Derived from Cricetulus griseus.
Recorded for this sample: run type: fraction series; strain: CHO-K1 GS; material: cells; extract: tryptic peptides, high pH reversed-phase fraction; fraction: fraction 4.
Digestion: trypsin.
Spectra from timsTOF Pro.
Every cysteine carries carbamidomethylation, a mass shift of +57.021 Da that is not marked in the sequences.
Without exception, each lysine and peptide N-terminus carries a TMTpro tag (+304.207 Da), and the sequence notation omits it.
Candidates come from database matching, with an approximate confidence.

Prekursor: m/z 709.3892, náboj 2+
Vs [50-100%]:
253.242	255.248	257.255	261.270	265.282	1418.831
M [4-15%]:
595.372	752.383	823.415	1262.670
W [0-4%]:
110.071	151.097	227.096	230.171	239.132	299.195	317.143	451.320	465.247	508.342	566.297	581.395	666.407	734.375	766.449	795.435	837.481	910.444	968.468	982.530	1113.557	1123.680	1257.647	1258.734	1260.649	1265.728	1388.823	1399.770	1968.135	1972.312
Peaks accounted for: 451.320 y1; 465.247 b1; 508.342 y2; 566.297 b2; 595.372 y3; 666.407 y4; 734.375 b3-H2O; 752.383 b3; 823.415 b4; 910.444 b5
Top candidate: CTWASGK - high
Mods: only the fixed ones | Molecular formula: C50[13C]14H102N12[15N]4O17S | Calculated monoisotopic mass: 1416.7681 Da | Intensity explained: 6% | Backbone bonds with an ion: 6 of 6 | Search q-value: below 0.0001 | Neutral mass: 1416.764 Da | Order not fixed by the main ion series: none